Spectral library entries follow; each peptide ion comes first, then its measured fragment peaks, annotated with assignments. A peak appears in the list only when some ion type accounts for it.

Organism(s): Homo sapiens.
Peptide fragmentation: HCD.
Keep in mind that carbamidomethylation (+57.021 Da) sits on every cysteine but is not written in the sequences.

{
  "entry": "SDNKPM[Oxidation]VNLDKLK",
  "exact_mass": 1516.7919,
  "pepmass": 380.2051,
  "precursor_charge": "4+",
  "productMz": [129.102, 130.086, 147.112, 175.071, 186.135, 203.065, 260.197, 388.291, 503.318, 537.304, 601.342, 616.398, 730.445, 829.510],
  "rel_int": [100, 21, 40, 21, 6, 7, 9, 17, 19, 29, 10, 15, 18, 9],
  "assignment": ["y1-H2O", "y1-NH3", "y1", "a2", "y3-NH3++", "b2", "y2", "y3", "y4", "y9++", "y10++", "y5", "y6", "y7"]
}
Posterior probability: 0.99

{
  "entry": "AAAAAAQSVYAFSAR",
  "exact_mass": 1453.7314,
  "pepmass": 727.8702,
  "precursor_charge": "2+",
  "productMz": [101.071, 115.086, 120.080, 136.075, 143.081, 175.118, 214.118, 257.159, 285.154, 328.198, 333.186, 356.191, 480.256, 551.294, 714.354, 813.428, 900.454, 1028.514, 1099.548, 1170.587, 1241.621],
  "rel_int": [10, 22, 22, 58, 61, 46, 100, 21, 57, 17, 10, 42, 16, 15, 46, 17, 58, 43, 56, 36, 14],
  "assignment": ["imm. Q", "a2", "imm. F", "imm. Y", "b2", "y1", "b3", "a4", "b4", "a5", "y3", "b5", "y4", "y5", "y6", "y7", "y8", "y9", "y10", "y11", "y12"]
}
Posterior probability: 0.99

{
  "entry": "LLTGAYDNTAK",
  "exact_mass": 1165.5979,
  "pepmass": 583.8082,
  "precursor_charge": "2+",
  "productMz": [129.103, 130.086, 136.076, 147.113, 159.077, 199.181, 212.103, 227.176, 230.114, 328.224, 433.242, 548.268, 574.799, 711.331, 782.369, 839.392, 940.440],
  "rel_int": [23, 8, 9, 10, 13, 97, 9, 43, 8, 10, 13, 15, 16, 40, 22, 39, 100],
  "assignment": ["y1-H2O", "y1-NH3", "imm. Y", "y1", "internal-TG", "a2", "internal-TGA-H2O", "b2", "internal-TGA", "b3", "y4", "y5", "p-H2O++", "y6", "y7", "y8", "y9"]
}
Posterior probability: 0.99

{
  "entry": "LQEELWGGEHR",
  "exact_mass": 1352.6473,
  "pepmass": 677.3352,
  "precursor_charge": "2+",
  "productMz": [159.093, 175.120, 225.125, 240.100, 241.084, 242.151, 258.111, 259.094, 312.180, 354.170, 369.144, 371.195, 372.179, 387.154, 482.230, 483.211, 498.248, 500.239, 555.267, 611.788, 613.329, 620.792, 741.347, 854.430, 983.478, 1094.512, 1112.520],
  "rel_int": [8, 18, 24, 6, 9, 52, 10, 7, 27, 8, 3, 16, 7, 14, 8, 10, 11, 20, 89, 16, 3, 3, 96, 45, 34, 7, 100],
  "assignment": ["imm. W", "y1", "b2-NH3", "internal-QE-H2O", "internal-EE-H2O", "b2", "internal-QE", "internal-EE", "y2", "b3-NH3", "internal-QEE-H2O", "b3", "internal-EEL", "internal-QEE", "b4-H2O", "b4-NH3", "y4", "b4", "y5", "y10-H2O++", "b5", "y10++", "y6", "y7", "y8", "y9-H2O", "y9"]
}
Posterior probability: 0.99

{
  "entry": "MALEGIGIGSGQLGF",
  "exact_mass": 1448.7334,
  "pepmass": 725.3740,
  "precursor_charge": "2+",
  "productMz": [120.081, 166.087, 171.114, 175.091, 186.088, 203.086, 223.109, 300.156, 316.169, 330.142, 336.193, 484.219, 502.235, 587.325, 615.320, 665.324, 672.342, 767.413, 785.427, 835.428, 1114.564],
  "rel_int": [79, 98, 22, 26, 33, 58, 100, 26, 45, 36, 30, 21, 43, 32, 33, 33, 39, 19, 27, 22, 23],
  "assignment": ["imm. F", "y1", "internal-GI", "a2", "internal-GQ", "b2", "y2", "internal-LEG", "b3", "internal-GSGQ", "y3", "b5-H2O", "b5", "a6", "b6", "y7", "b7", "b8-H2O", "b8", "y9", "b12"]
}
Posterior probability: 0.99

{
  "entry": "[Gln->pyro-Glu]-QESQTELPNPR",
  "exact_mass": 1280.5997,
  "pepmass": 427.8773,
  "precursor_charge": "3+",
  "productMz": [175.121, 198.089, 212.106, 213.090, 216.101, 241.085, 242.140, 255.149, 272.176, 327.135, 328.117, 345.145, 386.220, 438.167, 483.274, 539.215, 596.361, 668.257],
  "rel_int": [6, 3, 11, 5, 11, 6, 18, 11, 23, 6, 4, 4, 10, 3, 100, 25, 12, 4],
  "assignment": ["y1", "internal-SQ-H2O", "internal-PN", "a2", "internal-SQ", "b2", "y4++", "y2-NH3", "y2", "internal-ESQ-H2O", "b3", "internal-ESQ", "y3", "b4-H2O", "y4", "b5-H2O", "y5", "b6-H2O"]
}
Posterior probability: 0.99